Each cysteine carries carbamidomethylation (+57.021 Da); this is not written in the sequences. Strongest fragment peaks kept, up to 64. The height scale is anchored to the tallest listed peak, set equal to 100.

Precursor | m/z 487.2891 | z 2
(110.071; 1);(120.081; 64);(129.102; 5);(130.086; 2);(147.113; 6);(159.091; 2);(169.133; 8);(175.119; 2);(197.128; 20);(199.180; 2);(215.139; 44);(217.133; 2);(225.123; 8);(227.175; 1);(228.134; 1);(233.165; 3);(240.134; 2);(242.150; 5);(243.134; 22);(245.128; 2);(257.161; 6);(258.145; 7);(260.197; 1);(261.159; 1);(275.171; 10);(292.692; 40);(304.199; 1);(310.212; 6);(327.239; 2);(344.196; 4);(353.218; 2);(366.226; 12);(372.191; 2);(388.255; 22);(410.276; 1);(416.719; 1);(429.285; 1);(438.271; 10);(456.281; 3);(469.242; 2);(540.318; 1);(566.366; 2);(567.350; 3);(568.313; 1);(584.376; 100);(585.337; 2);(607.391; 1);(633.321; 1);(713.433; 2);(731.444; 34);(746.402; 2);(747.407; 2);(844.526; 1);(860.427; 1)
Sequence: ELFPVLQK (prob. 0.99)
Formula: C47H76N10O12
Calculated mass: 972.5644 Da
Error: -0.8 ppm
Share of listed intensity explained: 92%
Cleavages seen: 6 of 7
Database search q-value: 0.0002
Source protein: Integrator complex assembly factor BRAT1 (BRAT1, Q6PJG6)
Position in protein: 500-507
Species: Homo sapiens
Residues whose order the peaks leave open: P4-V5
Peaks accounted for:
ion	m/z
Imm-F	120.081
y1-H2O	129.102
y1-NH3	130.086
y1	147.113
internal PV-CO	169.133
internal PV	197.128
a2	215.139
internal FP-CO	217.133
b2-H2O	225.123
internal LF-CO	233.165
internal LQ	242.150
b2	243.134
internal FP	245.128
y2-H2O	257.161
y2-NH3	258.145
internal LF	261.159
y2	275.171
y5 2+	292.692
internal PVL	310.212
internal FPV	344.196
y6 2+	366.226
b3-H2O	372.191
y3	388.255
internal PVLQ	438.271
b4-H2O	469.242
y5-NH3	567.350
b5-H2O	568.313
y5	584.376
y6	731.444
y7	844.526

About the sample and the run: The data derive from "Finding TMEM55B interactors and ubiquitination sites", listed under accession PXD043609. The origin of the sample is Homo sapiens. Digestion: trypsin. These are HCD spectra acquired on Orbitrap Fusion Lumos.